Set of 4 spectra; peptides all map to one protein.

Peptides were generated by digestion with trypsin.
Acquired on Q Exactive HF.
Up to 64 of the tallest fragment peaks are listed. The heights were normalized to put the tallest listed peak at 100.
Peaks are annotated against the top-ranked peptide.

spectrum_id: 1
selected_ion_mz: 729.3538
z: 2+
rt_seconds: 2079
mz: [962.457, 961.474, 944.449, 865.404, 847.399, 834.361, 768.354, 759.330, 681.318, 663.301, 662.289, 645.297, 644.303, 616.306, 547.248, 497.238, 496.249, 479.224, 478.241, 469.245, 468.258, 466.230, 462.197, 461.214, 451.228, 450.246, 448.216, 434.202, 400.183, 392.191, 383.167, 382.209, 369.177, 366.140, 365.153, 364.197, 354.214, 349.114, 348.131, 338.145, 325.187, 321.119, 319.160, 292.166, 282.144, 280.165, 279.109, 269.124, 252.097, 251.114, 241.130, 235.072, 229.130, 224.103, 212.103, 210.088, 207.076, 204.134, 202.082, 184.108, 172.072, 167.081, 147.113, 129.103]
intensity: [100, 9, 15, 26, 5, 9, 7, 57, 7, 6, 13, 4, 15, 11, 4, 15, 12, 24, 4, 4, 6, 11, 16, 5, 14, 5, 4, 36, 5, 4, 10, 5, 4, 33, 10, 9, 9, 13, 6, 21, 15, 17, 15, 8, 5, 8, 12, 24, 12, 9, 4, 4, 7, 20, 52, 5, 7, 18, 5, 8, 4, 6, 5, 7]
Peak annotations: 147.113 [y1 +K]; 204.134 [y2 +G]; 319.160 [y3 +N(+0.98)]; 466.230 [y4 +F]; 681.318 [y6 +SQ]; 768.354 [y7 +S]; 865.404 [y8 +P]; 962.457 [y9 +P]; 172.072 [b2 +NG]; 269.124 [b3 +P]; 383.167 [b4 +N]; 496.249 [b5 +L]; 129.103 [y1-18]; 448.216 [y4-18]; 944.449 [y9-18]; 251.114 [b3-18]; 252.097 [b3-17]; 365.153 [b4-18]; 366.140 [b4-17]; 478.241 [b5-18]; 479.224 [b5-17]; 847.399 [b9-17]; 241.130 [a3]; 468.258 [a5]; 184.108 [int. PN-28]; 212.103 [int. PN]; 282.144 [int. PPS]; 325.187 [int. PNL]; 369.177 [int. PPSS]; 382.209 [int. GPNL]; 400.183 [int. PSSQ]; 497.238 [int. PPSSQ]; 547.248 [int. PSSQF]; 644.303 [int. PPSSQF]
Shortlist:
  NGPNLPPSSQFN(+0.98)GK, probability 99%

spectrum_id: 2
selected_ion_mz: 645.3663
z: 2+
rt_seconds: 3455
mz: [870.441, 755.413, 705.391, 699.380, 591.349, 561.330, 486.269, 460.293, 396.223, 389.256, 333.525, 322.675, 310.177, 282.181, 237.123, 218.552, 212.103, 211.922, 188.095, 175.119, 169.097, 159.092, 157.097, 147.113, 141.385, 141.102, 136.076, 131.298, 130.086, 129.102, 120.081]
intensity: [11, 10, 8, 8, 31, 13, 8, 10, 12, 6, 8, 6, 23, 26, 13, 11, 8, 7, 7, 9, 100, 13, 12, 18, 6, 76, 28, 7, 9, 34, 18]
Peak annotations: 147.113 [y1 +K]; 310.177 [y2 +Y]; 591.349 [y5 +PAL]; 705.391 [y6 +N]; 561.330 [y10(2+)]; 169.097 [b2 +PA]; 282.181 [b3 +L]; 486.269 [b5 +GF]; 699.380 [b7 +VN]; 129.102 [y1-18]; 130.086 [y1-17]; 141.102 [a2]; 212.103 [int. NP]; 396.223 [int. NPAL]; 120.081 [imm(F)]; 136.076 [imm(Y)]
Shortlist:
  PALGFVNPALYK, probability 99%

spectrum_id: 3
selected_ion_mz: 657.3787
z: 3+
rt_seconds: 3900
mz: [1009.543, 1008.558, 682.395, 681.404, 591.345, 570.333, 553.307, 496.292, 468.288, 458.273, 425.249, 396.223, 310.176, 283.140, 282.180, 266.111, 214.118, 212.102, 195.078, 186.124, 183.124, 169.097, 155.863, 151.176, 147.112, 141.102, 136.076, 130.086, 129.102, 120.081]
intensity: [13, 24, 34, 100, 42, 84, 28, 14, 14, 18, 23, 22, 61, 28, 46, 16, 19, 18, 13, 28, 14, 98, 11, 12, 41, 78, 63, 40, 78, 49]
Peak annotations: 147.112 [y1 +K]; 310.176 [y2 +Y]; 591.345 [y5 +PAL]; 1008.558 [y9]; 183.124 [b1 +(+26.02)-R]; 425.249 [b3 +LE]; 496.292 [b4 +A]; 553.307 [b5 +G]; 681.404 [b6 +K]; 129.102 [y1-18]; 130.086 [y1-17]; 141.102 [int. PA-28]; 169.097 [int. PA]; 186.124 [int. GK]; 212.102 [int. NP]; 214.118 [int. VN]; 282.180 [int. PAL]; 283.140 [int. NPA]; 396.223 [int. NPAL]; 120.081 [imm(F)]; 136.076 [imm(Y)]
Shortlist:
  (+26.02)-RLEAGKPALGFVNPALYK, probability 85%

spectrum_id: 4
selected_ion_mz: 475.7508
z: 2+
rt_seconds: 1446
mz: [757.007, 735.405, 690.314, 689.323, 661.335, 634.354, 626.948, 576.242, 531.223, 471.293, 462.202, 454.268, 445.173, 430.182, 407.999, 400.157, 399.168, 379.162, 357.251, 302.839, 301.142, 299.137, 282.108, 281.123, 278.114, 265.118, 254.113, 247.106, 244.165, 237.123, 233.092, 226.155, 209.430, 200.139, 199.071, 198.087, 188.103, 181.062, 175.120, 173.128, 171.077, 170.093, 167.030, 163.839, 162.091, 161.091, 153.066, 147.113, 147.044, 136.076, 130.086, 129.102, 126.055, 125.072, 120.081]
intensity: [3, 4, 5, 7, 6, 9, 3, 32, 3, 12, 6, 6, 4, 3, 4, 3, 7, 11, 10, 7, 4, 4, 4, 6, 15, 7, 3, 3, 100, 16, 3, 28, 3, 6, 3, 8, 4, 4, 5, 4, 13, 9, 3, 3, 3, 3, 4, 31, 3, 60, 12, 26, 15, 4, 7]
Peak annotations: 147.113 [y1 +K]; 244.165 [y2 +P]; 357.251 [y3 +L]; 471.293 [y4 +N]; 634.354 [y5 +Y]; 735.405 [y6 +T]; 129.102 [y1-18]; 130.086 [y1-17]; 226.155 [y2-18]; 454.268 [y4-17]; 198.087 [b2-18]; 199.071 [b2-17]; 299.137 [b3-18]; 462.202 [b4-18]; 576.242 [b5-18]; 689.323 [b6-18]; 690.314 [b6-17]; 188.103 [a2]; 237.123 [int. TY-28]; 247.106 [int. TY-18]; 265.118 [int. TY]; 278.114 [int. YN]; 379.162 [int. TYN]; 136.076 [imm(Y)]
Shortlist:
  QSTYNLPK, probability 99%

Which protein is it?
Tripeptidyl peptidase I (PROFUN_10741, A0A2P6N7X9, Planoprotostelium fungivorum).

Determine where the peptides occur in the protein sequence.
QSTYNLPK (235-242), NGPNLPPSSQFNGK (432-445), RLEAGKPALGFVNPALYK (491-508), PALGFVNPALYK (497-508).

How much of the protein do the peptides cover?
The peptides include 40 of the 567 residues of the protein (7%).